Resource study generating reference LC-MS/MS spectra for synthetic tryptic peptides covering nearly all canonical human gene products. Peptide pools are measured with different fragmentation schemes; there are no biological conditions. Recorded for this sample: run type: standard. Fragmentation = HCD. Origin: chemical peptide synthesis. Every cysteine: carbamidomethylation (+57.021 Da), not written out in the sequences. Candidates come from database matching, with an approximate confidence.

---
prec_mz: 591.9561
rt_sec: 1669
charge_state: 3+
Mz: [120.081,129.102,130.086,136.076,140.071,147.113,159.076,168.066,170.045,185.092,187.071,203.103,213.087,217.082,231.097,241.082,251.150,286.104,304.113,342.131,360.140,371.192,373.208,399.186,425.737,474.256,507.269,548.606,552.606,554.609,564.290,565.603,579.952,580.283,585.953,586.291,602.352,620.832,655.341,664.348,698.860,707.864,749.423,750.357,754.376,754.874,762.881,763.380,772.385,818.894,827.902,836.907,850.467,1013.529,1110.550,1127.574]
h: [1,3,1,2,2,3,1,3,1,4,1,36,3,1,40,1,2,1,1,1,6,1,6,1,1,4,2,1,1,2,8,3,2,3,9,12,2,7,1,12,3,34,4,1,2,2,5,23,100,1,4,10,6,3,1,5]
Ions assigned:
| m/z | ion |
|---|---|
| 147.11 | y1 +K |
| 373.21 | y3 +PE |
| 474.26 | y4 +T |
| 602.35 | y5 +K |
| 749.42 | y6 +F |
| 850.47 | y7 +T |
| 425.74 | y7²⁺ |
| 1013.53 | y8 +Y |
| 507.27 | y8²⁺ |
| 1127.57 | y9 +N |
| 564.29 | y9²⁺ |
| 620.83 | y10²⁺ +I |
| 664.35 | y11²⁺ +S |
| 707.86 | y12²⁺ +S |
| 772.39 | y13²⁺ +E |
| 836.91 | y14²⁺ +E |
| 231.10 | b2 +TE |
| 360.14 | b3 +E |
| 129.10 | y1-H2O |
| 130.09 | y1-NH3 |
| 1110.55 | y9-NH3 |
| 655.34 | y11-H2O²⁺ |
| 698.86 | y12-H2O²⁺ |
| 763.38 | y13-H2O²⁺ |
| 827.90 | y14-H2O²⁺ |
| 213.09 | b2-H2O |
| 342.13 | b3-H2O |
| 203.10 | a2 |
| 585.95 | parent-H2O³⁺ |
| 217.08 | int ES |
| 286.10 | int ESS-H2O |
| 304.11 | int ESS |
| 120.08 | immonium F |
| 136.08 | immonium Y |
| 586.29 | parent-H2O³⁺+i |
Peptide call: TEESSINYTFKTPEK
Estimated probability: 0.99
Not ruled out: n/a
Mods: none
Molecular formula: C78H120N18O29
Theoretical neutral mass: 1772.8469 Da
Intensity explained: 89%